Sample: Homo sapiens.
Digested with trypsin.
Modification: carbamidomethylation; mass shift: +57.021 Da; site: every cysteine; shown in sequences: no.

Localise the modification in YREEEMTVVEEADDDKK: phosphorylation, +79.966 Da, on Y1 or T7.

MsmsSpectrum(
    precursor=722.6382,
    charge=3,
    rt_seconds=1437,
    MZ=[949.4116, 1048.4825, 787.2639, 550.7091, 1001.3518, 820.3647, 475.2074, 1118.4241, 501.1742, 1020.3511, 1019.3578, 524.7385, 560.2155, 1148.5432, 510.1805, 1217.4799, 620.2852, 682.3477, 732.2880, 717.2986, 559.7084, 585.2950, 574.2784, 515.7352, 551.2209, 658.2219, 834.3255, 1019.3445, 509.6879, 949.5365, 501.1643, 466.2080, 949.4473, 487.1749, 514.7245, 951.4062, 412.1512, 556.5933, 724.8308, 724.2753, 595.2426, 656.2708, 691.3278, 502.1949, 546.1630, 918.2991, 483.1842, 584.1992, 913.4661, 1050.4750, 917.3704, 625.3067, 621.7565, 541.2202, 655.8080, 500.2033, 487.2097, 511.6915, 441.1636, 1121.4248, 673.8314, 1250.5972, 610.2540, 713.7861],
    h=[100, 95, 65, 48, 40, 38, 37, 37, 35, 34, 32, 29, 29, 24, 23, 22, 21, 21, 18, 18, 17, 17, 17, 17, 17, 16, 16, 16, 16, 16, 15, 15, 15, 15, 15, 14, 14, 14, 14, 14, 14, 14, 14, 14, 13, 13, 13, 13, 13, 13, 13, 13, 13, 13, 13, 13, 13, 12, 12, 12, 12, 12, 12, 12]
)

Judged by b4 at 658.2219, b5 at 787.2639 and b6 at 918.2991, the fit is to Y1 and not to T7. Answer: Y1 (Y[+79.9663]REEEMTVVEEADDDKK).

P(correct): 99%
Ion assignments:
620.2852	y5
691.3278	y6
820.3647	y7
949.4116	y8
475.2074	y8 2+
1048.4825	y9
524.7385	y9 2+
574.2784	y10 2+
658.2219	b4
787.2639	b5
918.2991	b6
1019.3578	b7
510.1805	b7 2+
1118.4241	b8
559.7084	b8 2+
1217.4799	b9
466.2080	y8-H2O 2+
515.7352	y9-H2O 2+
1001.3518	b7-H2O
501.1742	b7-H2O 2+
550.7091	b8-H2O 2+